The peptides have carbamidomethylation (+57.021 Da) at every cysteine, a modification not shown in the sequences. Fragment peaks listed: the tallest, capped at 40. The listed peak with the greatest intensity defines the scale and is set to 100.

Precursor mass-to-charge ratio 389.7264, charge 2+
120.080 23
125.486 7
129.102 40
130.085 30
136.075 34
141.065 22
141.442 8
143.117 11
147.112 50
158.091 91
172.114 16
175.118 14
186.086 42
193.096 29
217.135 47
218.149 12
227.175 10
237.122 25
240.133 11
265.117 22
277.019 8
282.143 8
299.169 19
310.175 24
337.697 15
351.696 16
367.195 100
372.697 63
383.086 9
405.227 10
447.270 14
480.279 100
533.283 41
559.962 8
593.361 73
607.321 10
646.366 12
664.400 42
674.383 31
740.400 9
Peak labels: 147.112 -> y1+ +K | 310.175 -> y2+ +Y | 367.195 -> y3+ +G | 480.279 -> y4+ +L | 593.361 -> y5+ +L | 664.400 -> y6+ +A | 186.086 -> b2+ +NA | 299.169 -> b3+ +L | 129.102 -> y1-H2O+ | 130.085 -> y1-NH3+ | 282.143 -> b3-NH3+ | 158.091 -> a2+ | 227.175 -> internal-LL | 136.075 -> Y immonium
Best candidate: NALLGYK
Assignment confidence: 0.99
Lower-ranked matches: none in contention
Calculated mass: 777.4385 Da | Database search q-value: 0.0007

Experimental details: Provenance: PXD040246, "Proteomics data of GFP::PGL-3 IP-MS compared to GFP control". Sample: Caenorhabditis elegans. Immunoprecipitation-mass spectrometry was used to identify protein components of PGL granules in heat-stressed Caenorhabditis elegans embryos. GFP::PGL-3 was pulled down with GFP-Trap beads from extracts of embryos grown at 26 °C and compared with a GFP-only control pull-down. Conditions of this sample: material: embryos; treatment: heat stress (26 °C); extract: GFP-Trap immunoprecipitation. Cleavage enzyme: trypsin. Acquisition: HCD on Orbitrap Exploris 480.